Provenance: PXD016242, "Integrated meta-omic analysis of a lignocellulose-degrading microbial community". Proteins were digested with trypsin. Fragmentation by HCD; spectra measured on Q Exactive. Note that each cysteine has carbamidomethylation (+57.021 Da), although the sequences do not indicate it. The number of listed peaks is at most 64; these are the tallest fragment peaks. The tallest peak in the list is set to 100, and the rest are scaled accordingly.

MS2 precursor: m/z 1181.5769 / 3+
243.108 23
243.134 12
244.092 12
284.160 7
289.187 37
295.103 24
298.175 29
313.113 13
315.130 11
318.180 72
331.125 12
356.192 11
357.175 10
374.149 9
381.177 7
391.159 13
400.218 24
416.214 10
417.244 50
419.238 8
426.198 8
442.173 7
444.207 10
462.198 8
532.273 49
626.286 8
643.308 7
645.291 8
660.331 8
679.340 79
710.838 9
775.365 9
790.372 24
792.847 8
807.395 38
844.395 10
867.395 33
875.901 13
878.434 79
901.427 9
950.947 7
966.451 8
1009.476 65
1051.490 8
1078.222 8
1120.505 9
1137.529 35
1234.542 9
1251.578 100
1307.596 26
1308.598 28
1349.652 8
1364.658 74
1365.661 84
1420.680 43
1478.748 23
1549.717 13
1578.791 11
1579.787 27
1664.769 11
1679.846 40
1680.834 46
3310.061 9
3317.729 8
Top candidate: GLFLNDKDM[Oxidation]QEIENSITTLLNQMAQFDQAAK [99%]
Modifications: oxidation on M9
Formula: C152H244N40O53S2
Calculated monoisotopic mass: 3541.7069 Da
Intensity explained: 82%
Protein match: PpiC-type peptidyl-prolyl cis-trans isomerase (Cthe_2633, A3DIQ3)
Species: Acetivibrio thermocellus
Order taken from the database: G1-F3, L4-D6, K7-E11, N14-S15, T18-L19, A29-K31
Fragment ions:
NQ internal 243.11
EI internal 243.13
EN internal 244.09
y3 289.19
ENS-H2O internal 313.11
DQA internal 315.13
b3 318.18
ENS internal 331.13
LNQ internal 356.19
IEN internal 357.18
NQM internal 374.15
QFD internal 391.16
y4-NH3 400.22
NSIT internal 416.21
y4 417.24
IENS internal 444.21
AQFD internal 462.20
y5 532.27
y11++ 626.29
b6-NH3 643.31
b11-H2O++ 645.29
b6 660.33
y6 679.34
b12++ 710.84
b13++ 775.37
y7-NH3 790.37
y7 807.40
b15-NH3++ 867.40
b15++ 875.90
y8 878.43
y9 1009.48
y10-NH3 1120.51
y10 1137.53
y11-NH3 1234.54
y11 1251.58
b11 1307.60
b11 iso1 1308.60
y12 1364.66
y12 iso1 1365.66
b12 1420.68
b13 1549.72
y14 1578.79
y15 1679.85